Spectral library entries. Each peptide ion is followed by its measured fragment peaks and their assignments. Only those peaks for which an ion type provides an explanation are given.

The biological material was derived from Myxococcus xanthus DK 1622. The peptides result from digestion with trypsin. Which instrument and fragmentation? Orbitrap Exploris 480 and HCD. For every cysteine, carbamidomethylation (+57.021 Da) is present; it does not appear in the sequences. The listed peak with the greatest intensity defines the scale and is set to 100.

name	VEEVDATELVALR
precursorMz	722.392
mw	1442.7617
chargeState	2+
288.20 8% "y2+"
340.15 6% "b3-H2O+"
358.16 52% "b3+"
359.24 21% "y3+"
457.23 6% "b4+"
458.31 11% "y4+"
571.39 17% "y5+"
664.35 9% "y12-NH3++"
700.44 21% "y6+"
801.48 36% "y7+"
872.52 37% "y8+"
987.55 100% "y9+"
1086.61 47% "y10+"
1197.64 5% "y11-H2O+"
1215.66 47% "y11+"
1344.70 6% "y12+"
P(correct): 90%

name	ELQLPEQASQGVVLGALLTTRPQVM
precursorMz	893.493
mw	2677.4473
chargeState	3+
325.19 17% "internal-PQV"
353.18 54% "b3-H2O+"
371.19 59% "b3+"
474.24 48% "y4+"
484.28 30% "b4+"
630.34 28% "y5+"
731.39 50% "y6+"
832.43 100% "y7+"
909.47 15% "b8+"
945.52 77% "y8+"
1129.64 15% "y10+"
1186.66 55% "y11+"
1280.65 22% "b12+"
1299.75 19% "y12+"
P(correct): 99%

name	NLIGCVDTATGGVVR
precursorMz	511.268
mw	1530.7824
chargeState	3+
256.17 12% "internal-GVV"
257.17 12% "y2-NH3+"
274.19 10% "y2+"
317.13 9% "internal-GCV"
321.19 9% "y7-H2O++"
331.15 11% "internal-IGC"
341.22 28% "b3+"
373.26 9% "y3+"
430.28 23% "y4+"
487.30 100% "y5+"
588.35 84% "y6+"
641.38 23% "y7-H2O+"
659.38 22% "y7+"
709.37 10% "y14++"
760.43 20% "y8+"
857.43 44% "y9-H2O+"
875.45 28% "y9+"
956.51 18% "y10-H2O+"
P(correct): 99%